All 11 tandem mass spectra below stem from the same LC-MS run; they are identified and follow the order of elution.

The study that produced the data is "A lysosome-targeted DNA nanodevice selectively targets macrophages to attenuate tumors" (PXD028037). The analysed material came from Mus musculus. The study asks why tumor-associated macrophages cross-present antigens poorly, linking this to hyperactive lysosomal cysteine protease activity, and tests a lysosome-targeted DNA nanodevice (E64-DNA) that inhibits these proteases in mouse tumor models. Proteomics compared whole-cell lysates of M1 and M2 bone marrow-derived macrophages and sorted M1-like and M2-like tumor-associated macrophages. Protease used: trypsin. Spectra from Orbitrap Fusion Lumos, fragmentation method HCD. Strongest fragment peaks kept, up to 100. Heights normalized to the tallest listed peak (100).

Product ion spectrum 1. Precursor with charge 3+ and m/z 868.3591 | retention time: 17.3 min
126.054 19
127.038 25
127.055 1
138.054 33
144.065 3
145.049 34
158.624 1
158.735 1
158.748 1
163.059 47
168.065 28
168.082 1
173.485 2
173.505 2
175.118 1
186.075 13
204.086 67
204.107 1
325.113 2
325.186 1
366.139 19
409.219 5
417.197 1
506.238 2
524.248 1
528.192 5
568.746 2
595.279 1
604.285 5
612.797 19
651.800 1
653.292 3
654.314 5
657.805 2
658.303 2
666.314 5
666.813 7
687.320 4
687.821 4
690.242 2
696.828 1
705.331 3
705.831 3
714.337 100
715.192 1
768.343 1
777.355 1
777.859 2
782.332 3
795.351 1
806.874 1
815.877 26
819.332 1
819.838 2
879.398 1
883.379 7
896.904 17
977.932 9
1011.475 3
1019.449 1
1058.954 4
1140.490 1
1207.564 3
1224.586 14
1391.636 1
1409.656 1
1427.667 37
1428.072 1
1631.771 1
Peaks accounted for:
175.118: y1
409.219: y3
524.248: y4
653.292: y5
782.332: y6
883.379: y7
1011.475: y8
506.238: y8++
325.186: b3-NH3
138.054: HexNAc fragment
144.065: HexNAc fragment
168.065: HexNAc-2H2O
186.075: HexNAc-H2O
204.086: HexNAc
366.139: HexHexNAc
528.192: Hex2HexNAc
612.797: Y0++
714.337: Y1++
815.877: Y2++
896.904: Y3++
977.932: Y4++
1058.954: Y5++
1224.586: Y0
1427.667: Y1
Putative peptide: VN(+1378.48)KTEEDYAR
Confidence: probable, 90%
Modifications: an N-glycan of composition HexNAc2Hex6 on N2
Order not fixed by the main ion series: V1-N2, Y8-A9

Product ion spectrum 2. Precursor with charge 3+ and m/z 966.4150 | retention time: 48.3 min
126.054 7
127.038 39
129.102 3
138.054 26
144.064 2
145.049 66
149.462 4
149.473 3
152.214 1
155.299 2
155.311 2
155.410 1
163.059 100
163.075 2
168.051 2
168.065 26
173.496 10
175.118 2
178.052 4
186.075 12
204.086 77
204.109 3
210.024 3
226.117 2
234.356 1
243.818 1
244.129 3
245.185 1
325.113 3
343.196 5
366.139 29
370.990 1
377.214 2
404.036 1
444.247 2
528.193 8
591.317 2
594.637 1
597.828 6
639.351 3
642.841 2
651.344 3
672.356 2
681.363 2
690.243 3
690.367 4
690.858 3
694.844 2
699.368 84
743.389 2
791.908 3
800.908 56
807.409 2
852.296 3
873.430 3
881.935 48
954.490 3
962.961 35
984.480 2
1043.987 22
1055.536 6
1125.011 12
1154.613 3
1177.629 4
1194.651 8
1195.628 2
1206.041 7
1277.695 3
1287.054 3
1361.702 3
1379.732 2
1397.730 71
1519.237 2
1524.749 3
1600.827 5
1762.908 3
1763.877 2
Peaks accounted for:
175.118: y1
377.214: y3
244.129: b2
343.196: b3
444.247: b4
591.317: b5
226.117: b2-H2O
138.054: HexNAc fragment
144.064: HexNAc fragment
168.065: HexNAc-2H2O
186.075: HexNAc-H2O
204.086: HexNAc
366.139: HexHexNAc
528.193: Hex2HexNAc
597.828: Y0++
699.368: Y1++
800.908: Y2++
881.935: Y3++
962.961: Y4++
1043.987: Y5++
1194.651: Y0
1397.730: Y1
1600.827: Y2
Putative peptide: DKVTFIN(+1702.58)TTR
Confidence: probable, 90%
Modifications: an N-glycan of composition HexNAc2Hex8 on N7
Order not fixed by the main ion series: D1-K2, I6-N7

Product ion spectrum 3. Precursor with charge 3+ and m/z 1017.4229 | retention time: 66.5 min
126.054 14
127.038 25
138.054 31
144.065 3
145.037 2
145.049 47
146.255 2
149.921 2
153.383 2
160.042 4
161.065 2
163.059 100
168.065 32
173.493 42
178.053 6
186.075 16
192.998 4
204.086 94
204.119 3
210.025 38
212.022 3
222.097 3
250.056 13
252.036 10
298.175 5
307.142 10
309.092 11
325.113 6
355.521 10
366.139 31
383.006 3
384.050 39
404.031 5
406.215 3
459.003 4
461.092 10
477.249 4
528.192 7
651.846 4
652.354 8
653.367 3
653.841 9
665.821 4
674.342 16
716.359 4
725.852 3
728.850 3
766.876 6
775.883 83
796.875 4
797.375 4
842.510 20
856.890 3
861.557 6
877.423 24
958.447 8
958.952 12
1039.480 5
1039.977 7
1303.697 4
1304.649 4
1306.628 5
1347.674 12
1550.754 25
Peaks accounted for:
307.142: y2
406.215: y3
477.249: y4
298.175: b3
138.054: HexNAc fragment
144.065: HexNAc fragment
168.065: HexNAc-2H2O
186.075: HexNAc-H2O
204.086: HexNAc
366.139: HexHexNAc
528.192: Hex2HexNAc
674.342: Y0++
775.883: Y1++
877.423: Y2++
958.447: Y3++
1039.480: Y4++
1347.674: Y0
1550.754: Y1
958.952: Y3++ 13C
1039.977: Y4++ 13C
Putative peptide: TPVLN(+1702.58)C(+57.02)SVAVC(+57.02)K
Confidence: probable, 90%
Modifications: an N-glycan of composition HexNAc2Hex8 on N5, carbamidomethylation on C6 and carbamidomethylation on C11
Order not fixed by the main ion series: T1-V3, L4-V8, C11-K12

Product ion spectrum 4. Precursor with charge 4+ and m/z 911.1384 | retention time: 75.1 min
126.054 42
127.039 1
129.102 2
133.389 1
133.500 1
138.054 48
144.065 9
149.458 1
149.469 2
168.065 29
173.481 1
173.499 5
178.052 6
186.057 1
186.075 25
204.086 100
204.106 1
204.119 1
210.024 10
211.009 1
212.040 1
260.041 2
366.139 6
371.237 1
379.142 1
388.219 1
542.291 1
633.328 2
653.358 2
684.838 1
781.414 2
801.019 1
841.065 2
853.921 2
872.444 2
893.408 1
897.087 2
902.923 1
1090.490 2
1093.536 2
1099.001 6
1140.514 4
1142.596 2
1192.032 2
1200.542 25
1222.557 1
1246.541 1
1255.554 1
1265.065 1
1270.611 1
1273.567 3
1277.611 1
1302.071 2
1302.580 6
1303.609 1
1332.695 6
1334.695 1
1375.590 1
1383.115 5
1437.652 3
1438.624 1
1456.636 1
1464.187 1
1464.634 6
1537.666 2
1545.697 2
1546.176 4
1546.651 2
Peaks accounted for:
653.358: y5
781.414: y6
1277.611: y10
1437.652: y11
138.054: HexNAc fragment
144.065: HexNAc fragment
168.065: HexNAc-2H2O
186.075: HexNAc-H2O
204.086: HexNAc
366.139: HexHexNAc
1099.001: Y0++
1200.542: Y1++
1273.567: Y1+Fuc++
1302.071: Y2++
1383.115: Y3++
1302.580: Y2++ 13C
Putative peptide: SQTN(+1444.53)LTDC(+57.02)PFHDQPHLMR
Confidence: probable, 90%
Modifications: an N-glycan of composition HexNAc4Hex3Fuc1 on N4 and carbamidomethylation on C8
Order not fixed by the main ion series: S1-D7, P9-D12, P14-R18

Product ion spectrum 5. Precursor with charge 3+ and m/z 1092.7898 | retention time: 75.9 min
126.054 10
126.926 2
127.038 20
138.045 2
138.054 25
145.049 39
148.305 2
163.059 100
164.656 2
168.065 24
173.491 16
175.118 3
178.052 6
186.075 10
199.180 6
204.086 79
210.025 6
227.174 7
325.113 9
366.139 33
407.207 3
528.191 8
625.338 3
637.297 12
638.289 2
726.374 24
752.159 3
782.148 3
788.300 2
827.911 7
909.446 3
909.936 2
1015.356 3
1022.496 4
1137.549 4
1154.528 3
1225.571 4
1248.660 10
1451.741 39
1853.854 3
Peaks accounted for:
175.118: y1
407.207: y3
637.297: y5
1022.496: y9
227.174: b2
199.180: a2
138.054: HexNAc fragment
168.065: HexNAc-2H2O
186.075: HexNAc-H2O
204.086: HexNAc
366.139: HexHexNAc
528.191: Hex2HexNAc
726.374: Y1++
827.911: Y2++
1248.660: Y0
1451.741: Y1
Putative peptide: LIASN(+2026.69)ITETMR as its M+1 isotope
Confidence: probable, 90%
Modifications: an N-glycan of composition HexNAc2Hex10 on N5
Order not fixed by the main ion series: A3-I6, T7-E8, T9-M10

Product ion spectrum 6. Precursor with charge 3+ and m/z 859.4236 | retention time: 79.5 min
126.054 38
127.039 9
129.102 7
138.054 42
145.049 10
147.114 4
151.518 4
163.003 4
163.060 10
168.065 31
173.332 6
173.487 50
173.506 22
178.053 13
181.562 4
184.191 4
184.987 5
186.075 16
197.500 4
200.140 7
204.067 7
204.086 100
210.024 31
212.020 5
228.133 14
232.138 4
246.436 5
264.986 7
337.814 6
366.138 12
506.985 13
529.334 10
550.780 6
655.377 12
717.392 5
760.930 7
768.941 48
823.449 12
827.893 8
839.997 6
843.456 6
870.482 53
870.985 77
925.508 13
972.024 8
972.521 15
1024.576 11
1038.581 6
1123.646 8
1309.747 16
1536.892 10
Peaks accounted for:
147.114: y1
529.334: y5
925.508: y9
1024.576: y10
1123.646: y11
1309.747: y13
655.377: y13++
228.133: b2
129.102: y1-H2O
200.140: a2
138.054: HexNAc fragment
168.065: HexNAc-2H2O
186.075: HexNAc-H2O
204.086: HexNAc
366.138: HexHexNAc
768.941: Y0++
870.482: Y1++
972.024: Y2++
870.985: Y1++ 13C
972.521: Y2++ 13C
Putative peptide: NISVVVATHSPTLAK carrying about 1038 Da of N-glycan of unsettled composition, taking the precursor as the M+1 isotope peak
Confidence: probable, 90%

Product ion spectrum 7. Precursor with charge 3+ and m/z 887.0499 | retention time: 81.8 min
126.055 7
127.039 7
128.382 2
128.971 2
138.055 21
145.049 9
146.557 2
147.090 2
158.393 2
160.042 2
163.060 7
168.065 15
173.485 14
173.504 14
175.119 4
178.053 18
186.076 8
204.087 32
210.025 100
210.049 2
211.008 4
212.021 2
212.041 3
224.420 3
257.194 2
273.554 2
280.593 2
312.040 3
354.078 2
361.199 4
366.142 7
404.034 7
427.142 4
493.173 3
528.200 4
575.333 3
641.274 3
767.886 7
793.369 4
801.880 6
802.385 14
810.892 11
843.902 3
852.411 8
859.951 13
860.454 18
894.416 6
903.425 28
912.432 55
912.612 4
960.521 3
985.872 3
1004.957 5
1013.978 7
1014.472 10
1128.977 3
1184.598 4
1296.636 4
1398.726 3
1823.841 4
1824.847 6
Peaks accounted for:
175.119: y1
361.199: y2
575.333: y4
427.142: b3
641.274: b5
138.055: HexNAc fragment
168.065: HexNAc-2H2O
186.076: HexNAc-H2O
204.087: HexNAc
366.142: HexHexNAc
528.200: Hex2HexNAc
810.892: Y0++
912.432: Y1++
1823.841: Y1
1824.847: Y1 13C
Putative peptide: EC(+57.02)HTIQNYTLWR with an N-glycan of about 1038 Da, composition not settled
Confidence: probable, 90%

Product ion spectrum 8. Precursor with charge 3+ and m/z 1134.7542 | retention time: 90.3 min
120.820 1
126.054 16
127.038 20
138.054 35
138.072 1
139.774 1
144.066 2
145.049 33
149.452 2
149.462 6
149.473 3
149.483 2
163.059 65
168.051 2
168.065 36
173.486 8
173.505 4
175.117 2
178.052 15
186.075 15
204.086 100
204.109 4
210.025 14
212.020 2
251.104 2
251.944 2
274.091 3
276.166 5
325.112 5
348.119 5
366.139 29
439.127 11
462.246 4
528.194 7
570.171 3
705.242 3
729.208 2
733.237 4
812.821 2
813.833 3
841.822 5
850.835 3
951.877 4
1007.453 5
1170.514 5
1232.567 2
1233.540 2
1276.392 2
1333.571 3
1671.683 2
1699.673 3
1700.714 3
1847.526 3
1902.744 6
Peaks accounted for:
175.117: y1
276.166: y2
462.246: y3
439.127: b3
570.171: b4
733.237: b5
251.104: a2
138.054: HexNAc fragment
144.066: HexNAc fragment
168.065: HexNAc-2H2O
186.075: HexNAc-H2O
204.086: HexNAc
366.139: HexHexNAc
528.194: Hex2HexNAc
951.877: Y1++
1699.673: Y0
1902.744: Y1
Putative peptide: DYC(+57.02)MYYNNN(+1702.58)WTR
Confidence: probable, 90%
Modifications: carbamidomethylation on C3 and an N-glycan of composition HexNAc2Hex8 on N9
Order not fixed by the main ion series: D1-C3, Y6-N9

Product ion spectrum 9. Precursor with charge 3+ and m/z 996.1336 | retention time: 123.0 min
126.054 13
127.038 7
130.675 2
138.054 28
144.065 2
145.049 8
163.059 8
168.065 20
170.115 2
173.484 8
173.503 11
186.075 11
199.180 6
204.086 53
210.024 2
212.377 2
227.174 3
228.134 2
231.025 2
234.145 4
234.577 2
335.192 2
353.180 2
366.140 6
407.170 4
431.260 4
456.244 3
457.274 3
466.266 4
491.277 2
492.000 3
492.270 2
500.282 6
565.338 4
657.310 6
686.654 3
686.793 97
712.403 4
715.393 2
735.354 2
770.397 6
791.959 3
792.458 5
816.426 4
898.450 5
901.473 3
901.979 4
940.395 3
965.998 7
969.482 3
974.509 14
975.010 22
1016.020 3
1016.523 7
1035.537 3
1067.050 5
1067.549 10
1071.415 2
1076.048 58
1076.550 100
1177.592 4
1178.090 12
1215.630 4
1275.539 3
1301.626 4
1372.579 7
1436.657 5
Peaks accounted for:
234.145: y2
491.277: y5
407.170: b3
657.310: b5
770.397: b6
898.450: b7
969.482: b8
1215.630: b10
138.054: HexNAc fragment
144.065: HexNAc fragment
168.065: HexNAc-2H2O
186.075: HexNAc-H2O
204.086: HexNAc
366.140: HexHexNAc
974.509: Y0++
1076.048: Y1++
1177.592: Y2++
975.010: Y0++ 13C
1076.550: Y1++ 13C
Putative peptide: YWGIHLQAFVQNGTVSK, glycosylated (about 1038 Da of glycan, composition uncertain)
Confidence: probable, 90%

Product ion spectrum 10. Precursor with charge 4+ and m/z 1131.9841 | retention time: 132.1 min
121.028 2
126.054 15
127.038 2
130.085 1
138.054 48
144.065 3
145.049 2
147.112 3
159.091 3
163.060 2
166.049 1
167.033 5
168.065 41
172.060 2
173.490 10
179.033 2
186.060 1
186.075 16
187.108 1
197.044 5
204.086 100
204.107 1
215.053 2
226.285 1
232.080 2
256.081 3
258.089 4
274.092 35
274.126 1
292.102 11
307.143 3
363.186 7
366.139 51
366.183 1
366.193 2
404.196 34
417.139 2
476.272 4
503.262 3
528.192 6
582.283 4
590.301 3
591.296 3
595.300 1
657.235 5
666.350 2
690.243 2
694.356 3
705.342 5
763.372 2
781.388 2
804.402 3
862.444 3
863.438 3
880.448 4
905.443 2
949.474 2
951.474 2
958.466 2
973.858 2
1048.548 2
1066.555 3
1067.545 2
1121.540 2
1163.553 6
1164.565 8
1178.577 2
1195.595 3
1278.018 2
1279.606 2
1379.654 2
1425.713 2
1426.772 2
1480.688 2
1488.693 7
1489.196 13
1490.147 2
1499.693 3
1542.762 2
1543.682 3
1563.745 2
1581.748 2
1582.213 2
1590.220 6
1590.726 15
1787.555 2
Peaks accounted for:
147.112: y1
307.143: y2
404.196: y3
503.262: y4
590.301: y5
905.443: y8
1121.540: y21++
130.085: y1-NH3
1379.654: y12-NH3
138.054: HexNAc fragment
144.065: HexNAc fragment
168.065: HexNAc-2H2O
186.075: HexNAc-H2O
204.086: HexNAc
274.092: NeuAc-H2O
292.102: NeuAc
366.139: HexHexNAc
528.192: Hex2HexNAc
657.235: HexHexNAcNeuAc
1488.693: Y0++
1590.220: Y1++
187.108: internal-VS
258.089: internal-PC(+57.02)
1489.196: Y0++ 13C
1590.726: Y1++ 13C
Putative peptide: N(+1548.54)GTSFDIHYGSGSLSGYLSQDTVSVPC(+57.02)K
Confidence: probable, 90%
Modifications: an N-glycan of composition HexNAc3Hex4NeuAc1 on N1 and carbamidomethylation on C27
Order not fixed by the main ion series: N1-I7, H8-Q20, D21-V23

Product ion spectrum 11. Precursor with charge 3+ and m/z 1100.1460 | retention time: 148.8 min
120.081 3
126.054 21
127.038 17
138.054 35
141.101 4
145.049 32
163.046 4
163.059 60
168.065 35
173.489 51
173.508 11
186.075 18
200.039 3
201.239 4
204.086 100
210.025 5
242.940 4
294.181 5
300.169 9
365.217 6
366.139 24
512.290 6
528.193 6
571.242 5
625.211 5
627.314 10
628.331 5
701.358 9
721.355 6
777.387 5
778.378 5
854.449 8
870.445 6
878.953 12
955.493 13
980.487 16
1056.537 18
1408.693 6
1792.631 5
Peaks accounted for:
294.181: y2
365.217: y3
512.290: y4
627.314: y5
854.449: y7
955.493: y8
1056.537: y9
300.169: b2
701.358: b6
571.242: b5-NH3
138.054: HexNAc fragment
168.065: HexNAc-2H2O
186.075: HexNAc-H2O
204.086: HexNAc
366.139: HexHexNAc
528.193: Hex2HexNAc
878.953: Y0++
980.487: Y1++
120.081: F immonium
Putative peptide: LWSSN(+1540.53)LTTNIDFAFK as its M+1 isotope
Confidence: probable, 90%
Modifications: an N-glycan of composition HexNAc2Hex7 on N5
Order not fixed by the main ion series: L1-W2, S3-L6, N9-I10, F14-K15